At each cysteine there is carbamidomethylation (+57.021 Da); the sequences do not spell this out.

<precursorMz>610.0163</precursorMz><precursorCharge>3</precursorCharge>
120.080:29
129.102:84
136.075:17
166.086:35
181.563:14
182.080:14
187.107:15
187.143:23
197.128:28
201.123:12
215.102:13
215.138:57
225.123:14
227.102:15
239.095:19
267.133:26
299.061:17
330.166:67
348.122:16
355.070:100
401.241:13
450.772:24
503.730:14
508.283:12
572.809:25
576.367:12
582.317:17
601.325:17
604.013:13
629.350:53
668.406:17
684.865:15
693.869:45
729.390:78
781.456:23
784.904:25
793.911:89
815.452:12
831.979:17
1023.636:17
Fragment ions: y1 166.086, y2 267.133, b9 1023.636, b10++ 576.367, b12++ 668.406, b14++ 781.456, b15++ 831.979, prec-H2O+++ 604.013, imm F 120.080
ID: AKIRKPTLDKPSPETF
Conf.: 0.90
PTMs: none
Formula: C83H138N22O24
Bonds covered: 5 of 15
Organism: Homo sapiens
Precursor neutral mass: 1827.027 Da

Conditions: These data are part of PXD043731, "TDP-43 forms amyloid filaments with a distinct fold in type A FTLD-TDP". The sample under study is from Homo sapiens. The protease here was chymotrypsin. Which instrument and fragmentation? Orbitrap Eclipse and HCD.